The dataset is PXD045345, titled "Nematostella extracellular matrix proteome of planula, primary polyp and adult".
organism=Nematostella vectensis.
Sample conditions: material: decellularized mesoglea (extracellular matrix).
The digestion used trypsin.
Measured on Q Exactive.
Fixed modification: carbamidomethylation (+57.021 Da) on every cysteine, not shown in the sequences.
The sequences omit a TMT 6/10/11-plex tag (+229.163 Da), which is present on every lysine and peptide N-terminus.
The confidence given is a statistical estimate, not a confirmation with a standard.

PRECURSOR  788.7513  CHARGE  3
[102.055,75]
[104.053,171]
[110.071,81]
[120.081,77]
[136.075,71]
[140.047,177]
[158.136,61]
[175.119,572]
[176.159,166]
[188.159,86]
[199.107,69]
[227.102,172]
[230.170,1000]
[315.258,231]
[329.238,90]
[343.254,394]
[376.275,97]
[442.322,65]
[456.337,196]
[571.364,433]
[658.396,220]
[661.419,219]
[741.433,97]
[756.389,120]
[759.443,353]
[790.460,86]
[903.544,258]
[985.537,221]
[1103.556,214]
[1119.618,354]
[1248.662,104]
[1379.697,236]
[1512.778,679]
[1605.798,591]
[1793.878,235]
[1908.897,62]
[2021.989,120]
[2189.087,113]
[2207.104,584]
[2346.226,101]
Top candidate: LIDSTPEMESEIEKER (almost certain, 99%)
Modifications: only the fixed ones; Chemical formula: C95[13C]8H172N22[15N]2O36S; Error: +1.0 ppm; Bond coverage: 12 of 15; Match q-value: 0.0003; Protein match: ATP synthase-coupling factor 6, mitochondrial (NEMVEDRAFT_v1g248032, A7SY16); Location: 63-78; Protein's organism: Nematostella vectensis; Order not shown by the fragments: P6-E7, S10-E11, K14-E15
Annotated peaks: 175.119 -> y1 | 661.419 -> y3 | 790.460 -> y4 | 903.544 -> y5 | 1119.618 -> y7 | 1248.662 -> y8 | 1379.697 -> y9 | 1605.798 -> y11 | 1793.878 -> y13 | 1908.897 -> y14 | 2021.989 -> y15 | 343.254 -> b1 | 456.337 -> b2 | 571.364 -> b3 | 658.396 -> b4 | 759.443 -> b5 | 985.537 -> b7 | 741.433 -> b5-H2O | 315.258 -> a1 | 199.107 -> internal-TP | 227.102 -> internal-PE | 102.055 -> immonium E | 104.053 -> immonium M | 230.170 -> cleaved tag